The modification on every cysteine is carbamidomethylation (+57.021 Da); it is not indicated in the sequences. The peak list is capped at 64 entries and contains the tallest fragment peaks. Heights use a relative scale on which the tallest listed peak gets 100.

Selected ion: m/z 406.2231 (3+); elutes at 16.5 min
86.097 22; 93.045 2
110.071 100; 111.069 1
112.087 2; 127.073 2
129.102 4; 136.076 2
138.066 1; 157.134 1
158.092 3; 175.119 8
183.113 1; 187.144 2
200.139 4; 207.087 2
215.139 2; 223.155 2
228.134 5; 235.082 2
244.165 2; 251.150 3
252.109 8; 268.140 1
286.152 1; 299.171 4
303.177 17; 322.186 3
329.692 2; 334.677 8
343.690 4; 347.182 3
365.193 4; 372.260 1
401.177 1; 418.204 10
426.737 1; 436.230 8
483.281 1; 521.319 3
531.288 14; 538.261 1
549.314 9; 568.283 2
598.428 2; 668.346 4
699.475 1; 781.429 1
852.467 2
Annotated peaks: H immonium 110.071, L/I immonium 86.097, y(3)+ 303.177, y(5)+ 531.288, y(4)+ 418.204, b(5)+ 549.314, y(6)++ 334.677, b(4)+ 436.230, b(2)+ 252.109, y(1)+ 175.119, NL internal 228.134, y(6)+ 668.346, b(6)++ 343.690, NL-CO internal 200.139, NLA internal 299.171, b(3)+ 365.193, LH internal 251.150, y(1)-NH3+ 158.092, a(5)+ 521.319, ALH internal 322.186, b(3)-H2O+ 347.182, LH-CO internal 223.155, y(8)+ 852.467, b(2)-NH3+ 235.082, R-NH3 immonium 112.087, y(7)+ 781.429, y(3)-NH3+ 286.152, y(8)++ 426.737, y(4)-NH3+ 401.177, y(9)++ 483.281
Likeliest peptide: HNLALHLDGAR - 99%
PTMs: none
Formula: C52H85N19O15
Error: +0.2 ppm
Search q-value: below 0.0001
Protein: L-allo-threonine aldolase (gly, B6ERK3)
Taxon: Aliivibrio salmonicida
Observed mass: 1215.647 Da
Residues the ladder does not order: H1-N2, G9-A10

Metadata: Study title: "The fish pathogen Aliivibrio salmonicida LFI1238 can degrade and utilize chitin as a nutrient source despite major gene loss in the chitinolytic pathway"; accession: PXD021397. The analysed material came from Aliivibrio salmonicida LFI1238. Sample conditions: strain: LFI1238; medium: minimal medium with 1% beta-chitin as sole carbon source; time: mid-exponential phase. Peptides were generated by digestion with trypsin. Mass spectrometer Q Exactive, fragmentation HCD.